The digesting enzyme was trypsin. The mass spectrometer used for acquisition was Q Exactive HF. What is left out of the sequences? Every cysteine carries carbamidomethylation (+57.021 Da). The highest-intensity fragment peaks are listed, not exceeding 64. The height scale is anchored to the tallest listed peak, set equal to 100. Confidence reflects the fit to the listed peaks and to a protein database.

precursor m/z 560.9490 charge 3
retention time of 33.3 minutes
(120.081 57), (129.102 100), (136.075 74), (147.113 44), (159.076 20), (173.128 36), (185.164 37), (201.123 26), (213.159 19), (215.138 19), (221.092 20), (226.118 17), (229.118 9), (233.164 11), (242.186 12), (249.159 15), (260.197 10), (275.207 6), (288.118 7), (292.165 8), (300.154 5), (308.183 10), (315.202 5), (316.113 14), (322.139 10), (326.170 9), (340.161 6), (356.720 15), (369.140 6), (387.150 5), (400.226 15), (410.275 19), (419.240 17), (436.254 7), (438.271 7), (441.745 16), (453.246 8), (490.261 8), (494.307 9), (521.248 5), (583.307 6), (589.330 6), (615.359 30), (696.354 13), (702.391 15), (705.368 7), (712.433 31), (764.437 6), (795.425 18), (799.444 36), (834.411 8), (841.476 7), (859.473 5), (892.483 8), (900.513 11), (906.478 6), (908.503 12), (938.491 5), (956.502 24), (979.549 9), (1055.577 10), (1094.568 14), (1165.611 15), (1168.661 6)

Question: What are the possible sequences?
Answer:
  VTDAEADALVEEYKK | near certain, 99%

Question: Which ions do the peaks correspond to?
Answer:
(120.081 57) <none>, (129.102 100) <y1-H2O>, (136.075 74) <imm. Y>, (147.113 44) <y1>, (159.076 20) <none>, (173.128 36) <a2>, (185.164 37) <none>, (201.123 26) <b2>, (213.159 19) <none>, (215.138 19) <none>, (221.092 20) <none>, (226.118 17) <none>, (229.118 9) <none>, (233.164 11) <none>, (242.186 12) <none>, (249.159 15) <none>, (260.197 10) <none>, (275.207 6) <y2>, (288.118 7) <int(TDA)>, (292.165 8) <none>, (300.154 5) <int(DAL)>, (308.183 10) <none>, (315.202 5) <none>, (316.113 14) <int(DAE)>, (322.139 10) <none>, (326.170 9) <none>, (340.161 6) <none>, (356.720 15) <none>, (369.140 6) <none>, (387.150 5) <int(DAEA)>, (400.226 15) <none>, (410.275 19) <none>, (419.240 17) <none>, (436.254 7) <none>, (438.271 7) <y3>, (441.745 16) <none>, (453.246 8) <none>, (490.261 8) <none>, (494.307 9) <none>, (521.248 5) <none>, (583.307 6) <y10²⁺>, (589.330 6) <none>, (615.359 30) <none>, (696.354 13) <y5>, (702.391 15) <none>, (705.368 7) <none>, (712.433 31) <none>, (764.437 6) <none>, (795.425 18) <y6>, (799.444 36) <none>, (834.411 8) <none>, (841.476 7) <none>, (859.473 5) <none>, (892.483 8) <none>, (900.513 11) <none>, (906.478 6) <none>, (908.503 12) <y7>, (938.491 5) <none>, (956.502 24) <none>, (979.549 9) <y8>, (1055.577 10) <none>, (1094.568 14) <y9>, (1165.611 15) <y10>, (1168.661 6) <none>

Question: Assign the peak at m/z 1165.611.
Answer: The peak at m/z 1165.611 is assigned to y10, which represents the last 10 residues (ADALVEEYKK), charge 1+.

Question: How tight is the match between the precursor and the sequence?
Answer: The m/z calculates to 560.9491, so the error is -0.1 ppm.